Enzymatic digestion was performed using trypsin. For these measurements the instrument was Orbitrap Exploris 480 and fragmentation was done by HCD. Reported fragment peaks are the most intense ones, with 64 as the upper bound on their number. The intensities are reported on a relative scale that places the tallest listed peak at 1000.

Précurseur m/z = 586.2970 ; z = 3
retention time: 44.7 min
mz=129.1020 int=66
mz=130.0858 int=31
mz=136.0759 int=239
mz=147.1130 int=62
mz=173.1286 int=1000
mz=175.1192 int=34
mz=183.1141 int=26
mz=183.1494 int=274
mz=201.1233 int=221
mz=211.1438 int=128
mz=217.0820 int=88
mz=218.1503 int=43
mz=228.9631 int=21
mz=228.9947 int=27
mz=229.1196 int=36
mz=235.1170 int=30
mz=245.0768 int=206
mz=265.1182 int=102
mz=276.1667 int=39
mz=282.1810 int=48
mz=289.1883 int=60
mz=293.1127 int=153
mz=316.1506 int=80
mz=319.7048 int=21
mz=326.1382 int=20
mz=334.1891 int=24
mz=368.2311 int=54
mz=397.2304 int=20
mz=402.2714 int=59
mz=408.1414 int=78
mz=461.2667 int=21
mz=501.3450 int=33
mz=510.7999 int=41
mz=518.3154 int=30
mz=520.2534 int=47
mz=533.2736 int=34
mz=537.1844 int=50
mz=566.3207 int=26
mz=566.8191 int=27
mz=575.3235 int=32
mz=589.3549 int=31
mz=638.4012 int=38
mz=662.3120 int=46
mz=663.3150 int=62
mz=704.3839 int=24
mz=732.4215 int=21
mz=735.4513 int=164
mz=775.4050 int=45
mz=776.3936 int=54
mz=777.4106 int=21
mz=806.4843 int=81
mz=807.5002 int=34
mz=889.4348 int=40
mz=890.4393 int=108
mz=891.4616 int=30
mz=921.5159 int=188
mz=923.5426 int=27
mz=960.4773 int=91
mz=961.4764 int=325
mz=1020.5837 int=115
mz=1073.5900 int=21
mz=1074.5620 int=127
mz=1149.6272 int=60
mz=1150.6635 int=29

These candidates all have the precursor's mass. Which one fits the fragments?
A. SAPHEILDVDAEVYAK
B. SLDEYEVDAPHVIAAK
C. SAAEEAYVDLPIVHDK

The answer is B.

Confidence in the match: very strong
Matched peaks:
y1-H2O+	129.1020
y1-NH3+	130.0858
Y immonium	136.0759
y1+	147.1130
a2+	173.1286
b2-H2O+	183.1141
b2+	201.1233
DE-CO internal	217.0820
y2+	218.1503
LD internal	229.1196
PH internal	235.1170
DE internal	245.0768
EY-CO internal	265.1182
y3+	289.1883
EY internal	293.1127
b3+	316.1506
y6++	319.7048
PHV internal	334.1891
y7++	368.2311
y4+	402.2714
DEY internal	408.1414
y9++	461.2667
y5+	501.3450
y10++	510.7999
DEYE internal	537.1844
y11-H2O++	566.3207
y11-H2O++ M+1	566.8191
y11++	575.3235
y6+	638.4012
y7+	735.4513
y8+	806.4843
y9+	921.5159
y10+	1020.5837
y11+	1149.6272